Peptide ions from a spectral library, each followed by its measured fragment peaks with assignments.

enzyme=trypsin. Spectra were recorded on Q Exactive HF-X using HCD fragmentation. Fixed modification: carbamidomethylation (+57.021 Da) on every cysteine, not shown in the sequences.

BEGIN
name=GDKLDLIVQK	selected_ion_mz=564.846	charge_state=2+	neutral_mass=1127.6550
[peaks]
{101.073, 121} = Imm-Q
{120.083, 41}
{129.104, 999} = y1-H2O
{130.088, 143} = y1-NH3
{136.078, 61}
{141.104, 42}
{147.115, 284} = y1
{171.152, 72}
{175.122, 129}
{187.147, 489}
{199.147, 38}
{212.106, 39}
{215.142, 390}
{226.122, 109}
{228.137, 103}
{229.121, 46}
{239.154, 41}
{240.138, 87}
{244.133, 56}
{257.165, 156} = y2-H2O
{258.148, 259} = y2-NH3
{275.175, 211} = y2
{283.144, 177} = b3-H2O
{301.156, 76} = b3
{303.182, 156}
{306.151, 77}
{314.212, 155}
{323.138, 47}
{342.208, 146} = int(LDL)
{369.207, 55}
{374.245, 250} = y3
{380.162, 61}
{396.231, 120} = b4-H2O
{398.174, 42}
{414.241, 183} = b4
{441.278, 62} = int(DLIV)
{455.292, 51} = int(LDLI)
{456.238, 146}
{468.226, 45}
{470.304, 68} = y4-NH3
{478.818, 208} = y8 2+
{487.331, 84} = y4
{525.336, 42}
{527.274, 274}
{529.273, 90} = b5
{546.269, 60}
{555.838, 55} = prec-H2O 2+
{600.417, 113} = y5
{626.345, 333}
{642.355, 140} = b6
{659.359, 40}
{703.428, 75}
{715.446, 325} = y6
{716.367, 313}
{739.432, 75}
{741.429, 42}
{755.443, 161} = b7
{815.449, 213}
{828.531, 288} = y7
{840.477, 54}
{854.511, 94} = b8
{914.519, 254}
{934.400, 46}
{955.508, 76}
END
Confidence: 0.90

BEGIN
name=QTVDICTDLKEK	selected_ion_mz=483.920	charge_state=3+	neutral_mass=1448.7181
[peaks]
{101.073, 179} = a1
{110.073, 133}
{116.018, 94}
{120.083, 999}
{129.104, 632} = y1-H2O
{130.088, 248} = y1-NH3
{133.045, 429} = Imm-C(cam)
{136.078, 287}
{140.073, 190}
{145.100, 179}
{147.115, 351} = y1
{169.136, 95}
{173.059, 115}
{173.094, 126}
{173.131, 147}
{175.123, 191}
{185.095, 162}
{187.111, 174}
{187.147, 263}
{191.121, 433}
{197.131, 142}
{201.126, 514}
{212.106, 100} = b2-H2O
{215.105, 108}
{215.142, 197}
{219.116, 187}
{229.120, 97}
{239.118, 113}
{240.139, 144}
{258.148, 128} = y2-H2O
{259.175, 96} = y4 2+
{266.153, 97}
{276.159, 114} = y2
{286.155, 91}
{294.149, 93}
{339.167, 91}
{404.257, 147} = y3
{426.204, 534} = b4-H2O
{427.196, 168}
{447.230, 302} = y7 2+
{466.253, 105}
{475.241, 151}
{477.916, 160} = prec-H2O 3+
{503.774, 192} = y8 2+
{517.341, 222} = y4
{520.322, 163}
{536.327, 299}
{539.291, 260} = b5-H2O
{540.274, 95} = b5-NH3
{561.288, 276} = y9 2+
{607.367, 317}
{608.378, 156}
{632.366, 228} = y5
{633.354, 86}
{673.401, 177}
{694.396, 760}
{724.380, 92}
{726.316, 131}
{733.420, 454} = y6
{747.360, 267}
{748.363, 282}
{795.408, 191}
{818.398, 126}
{893.452, 359} = y7
END
Confidence: 0.99